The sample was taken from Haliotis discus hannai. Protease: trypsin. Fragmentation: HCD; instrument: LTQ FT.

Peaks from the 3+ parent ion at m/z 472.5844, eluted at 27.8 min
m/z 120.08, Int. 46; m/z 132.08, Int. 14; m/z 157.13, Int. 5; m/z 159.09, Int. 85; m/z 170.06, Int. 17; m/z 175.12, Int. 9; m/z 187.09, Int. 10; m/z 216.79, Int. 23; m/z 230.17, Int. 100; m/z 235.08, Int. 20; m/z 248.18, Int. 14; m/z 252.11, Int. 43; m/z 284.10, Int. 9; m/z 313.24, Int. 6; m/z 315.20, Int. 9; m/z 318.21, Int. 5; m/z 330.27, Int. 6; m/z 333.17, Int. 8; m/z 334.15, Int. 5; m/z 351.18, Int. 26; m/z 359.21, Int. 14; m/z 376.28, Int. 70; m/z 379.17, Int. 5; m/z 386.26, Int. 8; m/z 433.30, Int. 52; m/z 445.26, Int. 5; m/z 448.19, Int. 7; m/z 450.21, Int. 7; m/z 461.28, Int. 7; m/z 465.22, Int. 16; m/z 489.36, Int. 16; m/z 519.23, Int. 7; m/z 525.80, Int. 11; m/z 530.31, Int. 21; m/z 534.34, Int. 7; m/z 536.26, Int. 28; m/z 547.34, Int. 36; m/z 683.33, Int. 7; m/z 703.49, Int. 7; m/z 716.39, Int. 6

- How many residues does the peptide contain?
  10 residues in total.

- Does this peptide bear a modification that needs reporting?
  Yes, list a TMT 6/10/11-plex tag on K10.

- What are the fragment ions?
  imm(F) = 120.08; imm(W) = 159.09; tag ion = 230.17; b2-NH3 = 235.08; b2 = 252.11; b3-H2O = 333.17; b3-NH3 = 334.15; b3 = 351.18; y1 = 376.28; y2 = 433.30; b4-NH3 = 448.19; b4 = 465.22; b5-NH3 = 519.23; y3-NH3 = 530.31; b5 = 536.26; y3 = 547.34; b6 = 683.33; y4-NH3 = 716.39

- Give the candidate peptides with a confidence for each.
  NHVNAFWNGK(+229.16) - 99%

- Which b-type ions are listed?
  b2, b3, b4, b5 and b6.

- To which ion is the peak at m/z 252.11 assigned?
  Identity of m/z 252.11: b2 - the first 2 residues (NH), charge 1+.